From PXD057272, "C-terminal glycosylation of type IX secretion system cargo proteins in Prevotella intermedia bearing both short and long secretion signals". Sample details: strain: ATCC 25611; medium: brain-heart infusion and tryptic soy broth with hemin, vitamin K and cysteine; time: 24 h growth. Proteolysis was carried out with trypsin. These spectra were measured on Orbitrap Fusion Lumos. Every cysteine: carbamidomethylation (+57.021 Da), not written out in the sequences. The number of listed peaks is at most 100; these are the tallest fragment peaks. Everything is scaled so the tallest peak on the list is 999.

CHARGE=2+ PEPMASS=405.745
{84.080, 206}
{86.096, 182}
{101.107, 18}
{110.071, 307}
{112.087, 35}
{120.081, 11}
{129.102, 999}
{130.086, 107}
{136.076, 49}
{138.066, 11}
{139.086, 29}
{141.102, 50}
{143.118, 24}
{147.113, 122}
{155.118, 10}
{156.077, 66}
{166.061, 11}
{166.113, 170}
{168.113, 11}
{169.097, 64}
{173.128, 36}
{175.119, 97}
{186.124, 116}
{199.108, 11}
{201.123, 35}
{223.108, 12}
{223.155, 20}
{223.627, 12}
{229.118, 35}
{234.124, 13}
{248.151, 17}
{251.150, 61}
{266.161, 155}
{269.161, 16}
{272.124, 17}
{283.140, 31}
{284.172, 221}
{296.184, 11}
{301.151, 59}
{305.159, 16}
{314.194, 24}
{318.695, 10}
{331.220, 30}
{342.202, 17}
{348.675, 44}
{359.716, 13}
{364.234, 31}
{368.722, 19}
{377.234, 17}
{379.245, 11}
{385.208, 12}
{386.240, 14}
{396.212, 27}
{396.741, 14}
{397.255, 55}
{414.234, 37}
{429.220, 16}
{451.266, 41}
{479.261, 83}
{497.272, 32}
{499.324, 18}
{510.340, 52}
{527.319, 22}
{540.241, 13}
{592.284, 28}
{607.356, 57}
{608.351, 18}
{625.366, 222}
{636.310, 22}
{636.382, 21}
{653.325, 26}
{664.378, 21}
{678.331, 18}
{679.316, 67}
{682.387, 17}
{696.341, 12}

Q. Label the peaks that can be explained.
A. 147.113 [y1 +K], 284.172 [y2 +H], 397.255 [y3 +L], 510.340 [y4 +L], 625.366 [y5 +D], 377.234 [y6 2+ +K], 186.124 [b2 +GK], 301.151 [b3 +D], 414.234 [b4 +L], 527.319 [b5 +L], 664.378 [b6 +H], 129.102 [y1-H2O], 130.086 [y1-NH3], 266.161 [y2-H2O], 379.245 [y3-H2O], 607.356 [y5-H2O], 368.722 [y6-NH3 2+], 168.113 [b2-H2O], 169.097 [b2-NH3], 283.140 [b3-H2O], 199.108 [b4-NH3 2+], 386.240 [a4], 499.324 [a5], 636.382 [a6], 396.741 [precursor-H2O 2+], 342.202 [int DLL], 364.234 [int LLH], 479.261 [int DLLH], 84.080 [imm. K-NH3], 86.096 [imm. L/I], 101.107 [imm. K], 110.071 [imm. H]

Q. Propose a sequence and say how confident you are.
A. GKDLLHK (99%)

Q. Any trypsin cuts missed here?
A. 1, after K2.

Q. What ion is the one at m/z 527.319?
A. That peak, m/z 527.319, is b5: the first 5 residues (GKDLL), charge 1+.